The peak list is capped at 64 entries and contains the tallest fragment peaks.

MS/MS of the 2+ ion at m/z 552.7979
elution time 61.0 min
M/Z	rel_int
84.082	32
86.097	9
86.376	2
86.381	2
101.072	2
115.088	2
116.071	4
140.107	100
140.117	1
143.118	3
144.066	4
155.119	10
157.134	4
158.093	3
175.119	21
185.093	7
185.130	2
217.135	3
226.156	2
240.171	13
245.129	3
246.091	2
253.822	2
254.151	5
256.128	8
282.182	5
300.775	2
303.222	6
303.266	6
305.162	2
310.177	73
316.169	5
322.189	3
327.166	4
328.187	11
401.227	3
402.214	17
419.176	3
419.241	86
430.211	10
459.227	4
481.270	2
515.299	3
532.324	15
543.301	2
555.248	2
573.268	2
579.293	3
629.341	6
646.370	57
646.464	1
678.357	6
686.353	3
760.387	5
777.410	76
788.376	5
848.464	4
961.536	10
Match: K(prop)MAADIFPR
Assignment confidence: 0.55
Next best: K(prop)MAADIPFR (0.25); (prop)-KMAADIFPR (0.10)
Measured neutral mass: 1103.581 Da
Assigned peaks (top candidate): 419.241 (y3), 175.119 (y1), 402.214 (y3-NH3), 532.324 (y4), 86.097 (L/I immonium), 629.341 (y5-H2O), 316.169 (b2), 157.134 (a1), 686.353 (b6), 401.227 (y3-H2O), 158.093 (y1-NH3), 515.299 (y4-NH3), 573.268 (b5)

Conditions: Sample source (organism): Homo sapiens. Conditions of this sample: strain: U2OS; material: cells (histone gel bands from total extract). Proteolytic enzyme: trypsin. Instrument and fragmentation method: Q Exactive HF, HCD.